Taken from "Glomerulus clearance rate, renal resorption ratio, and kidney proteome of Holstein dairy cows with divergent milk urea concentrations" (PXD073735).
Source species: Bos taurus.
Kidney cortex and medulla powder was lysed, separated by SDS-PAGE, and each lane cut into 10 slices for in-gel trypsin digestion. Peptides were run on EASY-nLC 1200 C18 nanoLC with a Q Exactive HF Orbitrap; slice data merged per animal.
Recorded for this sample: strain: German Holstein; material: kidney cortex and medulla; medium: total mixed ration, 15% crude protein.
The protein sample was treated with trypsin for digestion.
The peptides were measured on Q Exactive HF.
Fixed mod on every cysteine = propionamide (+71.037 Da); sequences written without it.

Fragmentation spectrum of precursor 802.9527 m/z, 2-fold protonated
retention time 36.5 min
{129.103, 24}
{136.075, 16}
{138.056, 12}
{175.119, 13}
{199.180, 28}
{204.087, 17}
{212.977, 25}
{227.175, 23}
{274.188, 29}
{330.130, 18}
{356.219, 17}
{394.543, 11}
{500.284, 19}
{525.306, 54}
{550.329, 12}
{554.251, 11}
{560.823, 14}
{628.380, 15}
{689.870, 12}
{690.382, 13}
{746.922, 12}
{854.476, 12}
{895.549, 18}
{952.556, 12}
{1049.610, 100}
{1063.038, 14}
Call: IIEEAPGPGIKPEVR (confidence 99%)
Elemental formula: C72H121N19O22
Monoisotopic mass: 1603.8934 Da
Cleavages seen: 10 of 14
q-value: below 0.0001
Species: Bos taurus
Observed mass: 1603.891 Da
Explained peaks:
{129.103, 24} unassigned
{136.075, 16} unassigned
{138.056, 12} unassigned
{175.119, 13} y1
{199.180, 28} a2
{204.087, 17} unassigned
{212.977, 25} unassigned
{227.175, 23} b2
{274.188, 29} y2
{330.130, 18} internal EEA
{356.219, 17} b3
{394.543, 11} unassigned
{500.284, 19} y4
{525.306, 54} y10(2+)
{550.329, 12} unassigned
{554.251, 11} unassigned
{560.823, 14} y11(2+)
{628.380, 15} y5
{689.870, 12} y13(2+)
{690.382, 13} unassigned
{746.922, 12} unassigned
{854.476, 12} unassigned
{895.549, 18} y8
{952.556, 12} y9
{1049.610, 100} y10
{1063.038, 14} unassigned